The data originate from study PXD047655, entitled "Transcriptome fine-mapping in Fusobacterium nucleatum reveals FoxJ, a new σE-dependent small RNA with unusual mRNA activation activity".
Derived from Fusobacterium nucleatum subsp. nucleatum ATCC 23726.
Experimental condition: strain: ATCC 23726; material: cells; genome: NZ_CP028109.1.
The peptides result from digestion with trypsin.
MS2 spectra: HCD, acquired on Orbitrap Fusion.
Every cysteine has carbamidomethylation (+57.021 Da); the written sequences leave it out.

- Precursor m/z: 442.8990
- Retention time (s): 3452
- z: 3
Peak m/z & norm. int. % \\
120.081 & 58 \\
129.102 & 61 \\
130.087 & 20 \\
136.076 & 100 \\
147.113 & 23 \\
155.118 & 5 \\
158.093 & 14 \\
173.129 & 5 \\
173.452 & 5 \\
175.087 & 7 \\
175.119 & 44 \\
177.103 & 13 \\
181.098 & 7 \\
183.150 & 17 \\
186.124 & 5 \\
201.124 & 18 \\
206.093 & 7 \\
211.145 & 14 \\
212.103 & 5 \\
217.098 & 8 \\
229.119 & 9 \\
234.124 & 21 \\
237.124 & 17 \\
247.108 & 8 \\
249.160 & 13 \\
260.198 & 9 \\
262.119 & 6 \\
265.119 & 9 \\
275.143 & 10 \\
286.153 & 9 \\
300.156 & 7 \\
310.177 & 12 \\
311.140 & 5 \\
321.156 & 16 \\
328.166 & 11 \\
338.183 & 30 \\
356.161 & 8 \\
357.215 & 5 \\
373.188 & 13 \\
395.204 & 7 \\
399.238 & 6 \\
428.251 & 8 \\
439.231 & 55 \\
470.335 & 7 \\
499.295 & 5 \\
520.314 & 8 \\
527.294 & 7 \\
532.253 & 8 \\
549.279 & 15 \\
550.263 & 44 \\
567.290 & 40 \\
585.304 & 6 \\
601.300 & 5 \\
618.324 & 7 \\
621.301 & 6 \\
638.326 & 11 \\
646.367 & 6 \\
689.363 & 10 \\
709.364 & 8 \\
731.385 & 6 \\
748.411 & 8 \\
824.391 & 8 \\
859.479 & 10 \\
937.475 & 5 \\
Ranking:
1. NFKLDAAQTYR | very high
Mods: none
Elemental formula: C59H91N17O18
Mass error: +1.8 ppm
Intensity explained: 63%
Backbone bonds with an ion: 9 of 10
Precursor neutral mass: 1325.675 Da
Peak identities:
136.08 imm Y
120.08 imm F
439.23 y3
175.12 y1
550.26 y4-NH3
567.29 y4
338.18 y2
234.12 a2
201.12 int(LD-CO)
237.12 int(TY-CO)
321.16 y2-NH3
549.28 y4-H2O
158.09 y1-NH3
373.19 b3-NH3
638.33 y5
275.14 y4-H2O++
689.36 b6
229.12 int(LD)
265.12 int(TY)
428.25 int(KLDA)
824.39 y7
709.36 y6
247.11 int(TY-H2O)
618.32 b5
300.16 int(LDA)
262.12 b2
621.30 y5-NH3
937.48 y8
357.22 int(KLD)
601.30 b5-NH3